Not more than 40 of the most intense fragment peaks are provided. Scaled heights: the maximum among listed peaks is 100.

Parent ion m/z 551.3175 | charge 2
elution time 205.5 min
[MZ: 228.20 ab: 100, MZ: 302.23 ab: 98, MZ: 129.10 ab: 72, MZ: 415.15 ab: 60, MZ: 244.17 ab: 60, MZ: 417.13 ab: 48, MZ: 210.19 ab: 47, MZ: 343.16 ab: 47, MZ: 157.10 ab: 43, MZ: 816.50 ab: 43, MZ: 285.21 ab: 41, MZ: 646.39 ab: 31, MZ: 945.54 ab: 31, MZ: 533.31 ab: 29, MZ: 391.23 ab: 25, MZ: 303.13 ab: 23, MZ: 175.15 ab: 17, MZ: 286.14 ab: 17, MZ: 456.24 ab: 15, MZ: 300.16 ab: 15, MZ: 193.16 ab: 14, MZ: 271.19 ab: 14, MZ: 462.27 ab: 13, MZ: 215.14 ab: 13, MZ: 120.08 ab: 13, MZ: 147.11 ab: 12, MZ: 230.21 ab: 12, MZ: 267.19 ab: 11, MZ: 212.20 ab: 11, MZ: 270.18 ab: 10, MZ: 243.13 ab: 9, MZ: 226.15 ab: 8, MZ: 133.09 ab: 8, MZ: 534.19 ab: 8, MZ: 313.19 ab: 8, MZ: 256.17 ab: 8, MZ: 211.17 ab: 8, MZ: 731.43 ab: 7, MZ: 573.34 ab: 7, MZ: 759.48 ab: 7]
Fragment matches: 120.08 -> F immonium, 129.10 -> a1+, 147.11 -> y1+, 157.10 -> b1+, 226.15 -> y2-H2O+, 244.17 -> y2+, 256.17 -> internal LAA, 286.14 -> b2+, 300.16 -> internal EGL, 343.16 -> b3+, 391.23 -> y3+, 456.24 -> b4+, 462.27 -> y4+, 533.31 -> y5+, 646.39 -> y6+, 759.48 -> y7+, 816.50 -> y8+, 945.54 -> y9+
Best match: (+43.01)-IEGLLAAFPK, almost certain, 99%
Mods: carbamylation on the N-terminus
Molecular formula: C52H84N12O14
Monoisotopic mass: 1100.6230 Da
Precursor mass error: -2.3 ppm
Bonds covered: 9 of 9
Protein: Coatomer subunit delta (ARCN1, P48444)
Organism: Homo sapiens
Measured neutral mass: 1100.620 Da
Order not fixed by the main ion series: none

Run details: Taxonomy: Homo sapiens. The sample: run type: fraction series; strain: HEK293; material: cells; dose: 250 µg peptide; fraction: 01. Enzyme used for proteolysis: trypsin. Method used for fragmentation: HCD.